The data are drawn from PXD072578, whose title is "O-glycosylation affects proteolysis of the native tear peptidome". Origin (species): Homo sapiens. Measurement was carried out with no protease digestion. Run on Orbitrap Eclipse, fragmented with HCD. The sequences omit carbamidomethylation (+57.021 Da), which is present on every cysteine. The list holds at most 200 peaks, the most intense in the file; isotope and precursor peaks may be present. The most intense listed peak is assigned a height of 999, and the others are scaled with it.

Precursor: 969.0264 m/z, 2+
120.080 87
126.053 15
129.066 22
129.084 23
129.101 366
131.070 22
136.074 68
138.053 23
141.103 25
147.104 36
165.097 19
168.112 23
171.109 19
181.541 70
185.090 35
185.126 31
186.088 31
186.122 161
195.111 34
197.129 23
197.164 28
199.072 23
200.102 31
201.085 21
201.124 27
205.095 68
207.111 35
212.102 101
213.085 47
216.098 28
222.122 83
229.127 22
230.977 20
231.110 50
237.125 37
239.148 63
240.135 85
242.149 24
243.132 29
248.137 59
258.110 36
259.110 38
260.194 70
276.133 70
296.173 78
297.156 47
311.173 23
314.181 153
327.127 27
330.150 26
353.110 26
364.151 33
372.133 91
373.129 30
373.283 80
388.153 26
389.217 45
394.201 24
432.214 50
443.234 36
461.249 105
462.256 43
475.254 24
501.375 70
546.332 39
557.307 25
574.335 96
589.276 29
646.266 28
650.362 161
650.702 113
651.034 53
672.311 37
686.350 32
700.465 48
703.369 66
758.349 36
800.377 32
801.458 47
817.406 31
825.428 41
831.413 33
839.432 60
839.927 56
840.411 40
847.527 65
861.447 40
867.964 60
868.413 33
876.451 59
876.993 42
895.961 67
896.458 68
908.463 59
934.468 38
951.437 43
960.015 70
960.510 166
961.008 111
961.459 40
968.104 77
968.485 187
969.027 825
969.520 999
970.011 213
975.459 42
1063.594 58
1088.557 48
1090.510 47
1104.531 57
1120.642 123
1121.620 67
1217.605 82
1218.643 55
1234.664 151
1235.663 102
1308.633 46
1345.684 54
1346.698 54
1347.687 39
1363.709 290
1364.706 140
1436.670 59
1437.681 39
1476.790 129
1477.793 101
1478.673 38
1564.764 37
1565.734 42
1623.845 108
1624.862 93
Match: GKQFIENGSEFAQKLLK (0.99)
PTMs: none
Molecular formula: C88H141N23O26
Bond coverage: 15 of 16
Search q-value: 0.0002
Protein: Extracellular glycoprotein lacritin (LACRT, Q9GZZ8)
Ion assignments:
- y1-H2O, 129.101
- y12, 1363.709
- precursor-NH3 2+, 960.510
- b2, 186.122
- b3, 314.181
- y11, 1234.664
- y12 isotope, 1364.706
- y13, 1476.790
- y10, 1120.642
- precursor-NH3 2+ isotope, 961.008
- y14, 1623.845
- b4, 461.249
- y11 isotope, 1235.663
- y13 isotope, 1477.793
- b5, 574.335
- y14 isotope, 1624.862
- Imm-F, 120.080
- y3, 373.283
- b3-H2O, 296.173
- y2, 260.194
- int QF, 276.133
- y4, 501.375
- precursor-H2O 2+, 960.015
- b16 2+ isotope, 896.458
- b16 2+, 895.961
- b6, 703.369
- y7, 847.527
- y15-NH3 2+, 867.964
- b15 2+, 839.432
- y15 2+, 876.451
- b13, 1436.670
- int QF-CO, 248.137
- y9, 1063.594
- b15 2+ isotope, 839.927
- y12-NH3, 1346.698
- y12-H2O, 1345.684
- y6, 700.465
- b10, 1090.510
- b3-NH3, 297.156
- b12, 1308.633
- int QFI, 389.217
- b4 isotope, 462.256
- b9, 961.459
- b13 isotope, 1437.681
- a5, 546.332
- b14, 1564.764
- b4-H2O, 443.234
- b7-NH3, 800.377
- b6-NH3, 686.350
- int AQ, 200.102
- b7, 817.406
- int IE, 243.132
- b5-NH3, 557.307
- b2-H2O, 168.112